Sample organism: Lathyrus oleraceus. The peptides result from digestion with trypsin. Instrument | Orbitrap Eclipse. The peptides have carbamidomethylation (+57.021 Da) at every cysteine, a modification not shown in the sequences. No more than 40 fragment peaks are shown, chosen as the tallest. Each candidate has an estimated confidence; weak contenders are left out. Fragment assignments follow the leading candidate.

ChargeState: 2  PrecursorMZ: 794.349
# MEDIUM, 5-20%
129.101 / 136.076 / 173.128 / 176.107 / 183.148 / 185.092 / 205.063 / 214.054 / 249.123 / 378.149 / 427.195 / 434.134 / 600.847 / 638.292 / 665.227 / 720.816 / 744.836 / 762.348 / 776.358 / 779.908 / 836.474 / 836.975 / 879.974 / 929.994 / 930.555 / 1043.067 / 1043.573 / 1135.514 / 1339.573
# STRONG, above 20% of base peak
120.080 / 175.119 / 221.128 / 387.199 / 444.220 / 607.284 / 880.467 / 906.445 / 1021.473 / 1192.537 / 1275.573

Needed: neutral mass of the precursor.
Neutral mass = 2 × (m/z − 1.00728) = 1586.683 Da.

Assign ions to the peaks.
175.119 = y1, 387.199 = y3, 444.220 = y4, 607.284 = y5, 906.445 = y7, 1021.473 = y8, 1135.514 = y9, 1192.537 = y10, 1339.573 = y11, 720.816 = y12^2, 249.123 = b2, 427.195 = y4-17, 1275.573 = y11-64, 378.149 = b3-18, 665.227 = b6-17, 221.128 = a2, 762.348 = p-64^2, 205.063 = internal-M(+15.99)G, 434.134 = internal-M(+15.99)GND, 120.080 = imm. F, 136.076 = imm. Y

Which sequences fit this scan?
- FTM(+15.99)GNDLWYGPDR (prob. 0.99)

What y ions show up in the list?
y1, y3, y4, y5, y7, y8, y9, y10, y11 and y12.